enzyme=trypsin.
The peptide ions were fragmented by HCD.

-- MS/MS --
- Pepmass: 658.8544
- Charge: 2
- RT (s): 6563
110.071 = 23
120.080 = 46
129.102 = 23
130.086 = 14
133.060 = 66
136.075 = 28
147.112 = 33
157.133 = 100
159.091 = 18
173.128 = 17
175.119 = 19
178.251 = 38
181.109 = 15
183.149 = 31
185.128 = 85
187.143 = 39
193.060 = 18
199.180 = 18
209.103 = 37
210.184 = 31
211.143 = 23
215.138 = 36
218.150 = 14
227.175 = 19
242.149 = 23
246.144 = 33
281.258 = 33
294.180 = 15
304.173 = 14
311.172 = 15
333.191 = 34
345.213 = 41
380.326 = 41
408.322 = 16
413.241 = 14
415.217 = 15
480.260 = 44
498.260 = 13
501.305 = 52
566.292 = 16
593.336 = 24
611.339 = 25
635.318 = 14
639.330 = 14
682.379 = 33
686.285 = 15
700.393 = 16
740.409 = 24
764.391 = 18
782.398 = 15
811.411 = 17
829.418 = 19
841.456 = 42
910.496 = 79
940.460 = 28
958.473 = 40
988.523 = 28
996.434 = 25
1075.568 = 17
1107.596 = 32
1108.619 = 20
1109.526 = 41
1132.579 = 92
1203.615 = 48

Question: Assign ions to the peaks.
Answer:
m/z 147.112: y1 +K
m/z 333.191: y2 +W
m/z 480.260: y3 +F
m/z 593.336: y4 +L
m/z 740.409: y5 +F
m/z 841.456: y6 +T
m/z 988.523: y7 +F
m/z 1075.568: y8 +S
m/z 1132.579: y9 +G
m/z 1203.615: y10 +A
m/z 185.128: b2 +LA
m/z 242.149: b3 +G
m/z 129.102: y1-H2O
m/z 130.086: y1-NH3
m/z 311.172: b4-H2O
m/z 157.133: a2
m/z 120.080: Imm-F
m/z 159.091: Imm-W

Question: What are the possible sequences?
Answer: LAGSFTFLFWK
Assignment confidence: 99%
Could also be: none

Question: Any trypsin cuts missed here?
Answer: Zero missed sites.